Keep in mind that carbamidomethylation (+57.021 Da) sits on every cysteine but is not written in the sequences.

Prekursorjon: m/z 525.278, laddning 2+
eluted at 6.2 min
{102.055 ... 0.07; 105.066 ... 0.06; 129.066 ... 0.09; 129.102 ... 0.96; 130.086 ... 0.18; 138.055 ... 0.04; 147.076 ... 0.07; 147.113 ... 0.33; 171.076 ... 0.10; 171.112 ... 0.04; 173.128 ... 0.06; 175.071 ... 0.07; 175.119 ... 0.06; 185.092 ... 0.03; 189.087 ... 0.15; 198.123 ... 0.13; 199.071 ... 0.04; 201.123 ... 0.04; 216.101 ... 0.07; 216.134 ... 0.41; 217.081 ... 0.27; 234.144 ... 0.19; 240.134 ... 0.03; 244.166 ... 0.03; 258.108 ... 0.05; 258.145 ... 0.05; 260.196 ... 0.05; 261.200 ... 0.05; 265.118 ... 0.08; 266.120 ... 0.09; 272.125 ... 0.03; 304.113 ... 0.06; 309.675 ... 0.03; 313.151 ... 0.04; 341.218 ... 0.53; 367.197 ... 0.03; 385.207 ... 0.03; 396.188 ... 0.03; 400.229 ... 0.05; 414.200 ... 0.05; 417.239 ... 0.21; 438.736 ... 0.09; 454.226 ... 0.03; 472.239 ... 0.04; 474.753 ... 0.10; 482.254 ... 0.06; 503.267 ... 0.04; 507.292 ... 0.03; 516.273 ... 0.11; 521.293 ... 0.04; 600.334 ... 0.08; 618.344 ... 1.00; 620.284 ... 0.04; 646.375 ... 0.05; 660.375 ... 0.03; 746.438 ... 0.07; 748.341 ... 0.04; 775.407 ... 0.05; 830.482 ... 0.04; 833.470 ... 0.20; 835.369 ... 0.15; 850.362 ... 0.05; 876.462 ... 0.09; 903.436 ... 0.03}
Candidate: TDSKPSSLSK (99%)
PTMs: none
Elemental formula: C43H76N12O18
Monoisotopic mass: 1048.5401 Da
Intensity explained: 66%
Bonds covered: 7 of 9
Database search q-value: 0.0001
From protein: Gamma-tubulin complex component (Mp_1g08820, A0AAF6AN28)
Protein positions: 192-201
Neutral mass: 1048.541 Da
Order taken from the database: S6-L8
Labelled peaks: 147.113: y1; 234.144: y2; 521.293: y5; 618.344: y6; 309.675: y6 2+; 746.438: y7; 833.470: y8; 417.239: y8 2+; 474.753: y9 2+; 217.081: b2; 304.113: b3; 903.436: b9; 129.102: y1-H2O; 130.086: y1-NH3; 216.134: y2-H2O; 600.334: y6-H2O; 199.071: b2-H2O; 414.200: b4-H2O; 189.087: a2; 516.273: precursor-H2O 2+; 147.076: int SS-CO; 173.128: int SL-CO; 175.071: int SS; 185.092: int PS; 201.123: int SL; 272.125: int PSS; 385.207: int PSSL; 472.239: int PSSLS

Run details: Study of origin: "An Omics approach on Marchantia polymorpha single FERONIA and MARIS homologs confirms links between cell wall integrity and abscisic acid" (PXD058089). Sample source (organism): Marchantia polymorpha. The sample: run type: fraction series; material: thallus with rhizoids; pooled conditions: Tak-1, Tak-2, Mpfer-1, Mpmri-1; extract: strong cation exchange fractionation; fraction: SCX fraction 5. The protein sample was treated with trypsin for digestion. Tandem mass spectra were obtained on Q Exactive Plus by means of HCD fragmentation.